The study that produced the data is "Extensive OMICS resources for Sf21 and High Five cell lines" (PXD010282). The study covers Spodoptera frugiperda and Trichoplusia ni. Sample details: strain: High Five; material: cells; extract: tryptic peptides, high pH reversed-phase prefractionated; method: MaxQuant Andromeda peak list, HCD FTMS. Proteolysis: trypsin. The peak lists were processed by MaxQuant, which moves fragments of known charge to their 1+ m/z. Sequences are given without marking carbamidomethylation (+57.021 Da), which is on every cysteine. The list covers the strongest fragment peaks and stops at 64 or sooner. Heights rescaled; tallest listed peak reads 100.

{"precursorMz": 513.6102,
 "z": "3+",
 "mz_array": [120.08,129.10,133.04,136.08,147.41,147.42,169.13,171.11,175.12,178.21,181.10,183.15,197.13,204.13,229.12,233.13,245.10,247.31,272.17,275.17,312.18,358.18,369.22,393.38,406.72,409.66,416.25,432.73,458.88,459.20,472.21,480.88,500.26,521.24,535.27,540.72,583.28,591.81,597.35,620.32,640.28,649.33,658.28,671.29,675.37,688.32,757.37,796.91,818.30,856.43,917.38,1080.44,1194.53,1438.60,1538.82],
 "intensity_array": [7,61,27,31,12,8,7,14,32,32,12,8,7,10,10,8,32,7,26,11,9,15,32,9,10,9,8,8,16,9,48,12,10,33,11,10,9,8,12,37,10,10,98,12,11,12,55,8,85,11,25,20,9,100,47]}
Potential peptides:
1) KLDLAN(deam)AHVDSVAGK - 85%
Modifications: deamidation on N6 | Formula: C66H111N19O23 | Calculated mass: 1537.8100 Da | Mass error: -0.8 ppm | Explained intensity: 16% | Bond coverage: 7 of 14 | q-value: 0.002 | From protein: Protein 4.1 homolog isoform X1 (LOC113494423, A0A7E5VJS5) | Position in protein: 1571-1585 | Observed mass: 1537.809 Da | Residues the ladder does not order: K1-L2, A5-A7, V9-V12, G14-K15
What each peak is: 204.13 (y(2)), 275.17 (y(3)), 675.37 (y(7)), 406.72 (y(8)(2+)), 535.27 (y(11)(2+)), 591.81 (y(12)(2+)), 649.33 (y(13)(2+)), 432.73 (b(8)(2+)), 129.10 (y(1)-H2O), 1538.82 (precursor)